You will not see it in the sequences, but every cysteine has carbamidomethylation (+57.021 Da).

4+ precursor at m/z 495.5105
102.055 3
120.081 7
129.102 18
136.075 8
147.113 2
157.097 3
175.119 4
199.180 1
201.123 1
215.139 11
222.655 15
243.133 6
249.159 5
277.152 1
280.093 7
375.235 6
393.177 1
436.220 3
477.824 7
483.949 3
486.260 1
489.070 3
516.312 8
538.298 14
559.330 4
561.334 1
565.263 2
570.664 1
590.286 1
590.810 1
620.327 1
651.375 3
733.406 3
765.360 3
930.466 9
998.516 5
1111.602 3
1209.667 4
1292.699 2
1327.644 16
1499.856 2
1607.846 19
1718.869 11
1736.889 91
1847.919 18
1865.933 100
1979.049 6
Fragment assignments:
mz,ion
175.12,y1 +R
222.66,y3 2+ +IR
559.33,y4 +D
1292.70,y10
1607.85,y13 +SID
1736.89,y14 +E
1865.93,y15 +E
243.13,b2 +IE
1718.87,y14-H2O
1847.92,y15-H2O
215.14,a2
201.12,int SI
102.06,imm. E
136.08,imm. Y
Putative peptide: IEESIDRVYSLDDIRR - good, 90%
Formula: C84H139N25O30
Explained intensity: 66%
Cleavages seen: 7 of 15
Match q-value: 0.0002
Source protein: DNA replication licensing factor MCM6 (MCM6, Q14566)
Location: 559-574
Species: Homo sapiens
Precursor neutral mass: 1978.013 Da
Residues whose order the peaks leave open: S4-D6, R7-D12, I14-R15

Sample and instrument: Sample: Homo sapiens. Recorded for this sample: strain: HCT116; material: cells; treatment: DSP crosslinking; extract: immunoprecipitation, on-bead tryptic digest. Cleavage enzyme: trypsin. Instrument: Q Exactive Plus. Fragments with a clear isotope pattern were recalculated as singly charged ions.